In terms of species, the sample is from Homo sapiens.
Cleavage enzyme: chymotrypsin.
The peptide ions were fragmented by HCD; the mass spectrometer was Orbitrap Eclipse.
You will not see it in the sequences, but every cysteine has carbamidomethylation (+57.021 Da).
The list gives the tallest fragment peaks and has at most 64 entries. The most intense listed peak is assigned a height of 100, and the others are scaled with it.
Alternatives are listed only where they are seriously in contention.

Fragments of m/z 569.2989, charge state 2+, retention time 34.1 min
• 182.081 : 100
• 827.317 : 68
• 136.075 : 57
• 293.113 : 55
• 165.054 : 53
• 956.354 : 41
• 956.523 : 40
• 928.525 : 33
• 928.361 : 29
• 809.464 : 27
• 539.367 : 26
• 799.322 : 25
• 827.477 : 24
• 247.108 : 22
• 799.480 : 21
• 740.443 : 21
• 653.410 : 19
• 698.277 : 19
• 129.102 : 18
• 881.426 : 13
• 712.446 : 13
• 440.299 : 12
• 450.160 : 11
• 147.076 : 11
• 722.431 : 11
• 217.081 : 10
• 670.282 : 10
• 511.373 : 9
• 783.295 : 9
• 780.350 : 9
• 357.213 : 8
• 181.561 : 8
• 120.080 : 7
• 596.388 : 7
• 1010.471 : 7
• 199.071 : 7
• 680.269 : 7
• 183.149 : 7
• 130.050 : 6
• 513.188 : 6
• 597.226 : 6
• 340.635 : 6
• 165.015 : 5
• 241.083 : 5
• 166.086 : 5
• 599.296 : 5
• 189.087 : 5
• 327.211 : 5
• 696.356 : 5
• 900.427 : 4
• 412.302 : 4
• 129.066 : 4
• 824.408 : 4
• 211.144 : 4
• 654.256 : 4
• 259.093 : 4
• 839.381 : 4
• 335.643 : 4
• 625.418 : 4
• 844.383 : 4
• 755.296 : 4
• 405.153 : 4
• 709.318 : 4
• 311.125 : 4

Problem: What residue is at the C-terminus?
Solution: Y (tyrosine).

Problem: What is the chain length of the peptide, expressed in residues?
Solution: A total of 11 residues.

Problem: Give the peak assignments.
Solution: 182.081 y1 | 136.075 imm. Y | 293.113 y2-H2O | 956.523 b10 | 928.525 a10 | 809.464 b9-H2O | 539.367 b5 | 827.477 b9 | 799.480 a9 | 740.443 b8 | 653.410 b7 | 712.446 a8 | 440.299 b4 | 722.431 b8-H2O | 217.081 int(SE) | 511.373 a5 | 596.388 b6 | 199.071 int(SE-H2O) | 189.087 int(SE-CO) | 327.211 b3 | 412.302 a4 | 625.418 a7 | 311.125 y2

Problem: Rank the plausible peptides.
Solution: ARVIVGGSSEY - very strong, 99%

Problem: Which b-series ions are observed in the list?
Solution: b3, b4, b5, b6, b7, b8, b9 and b10.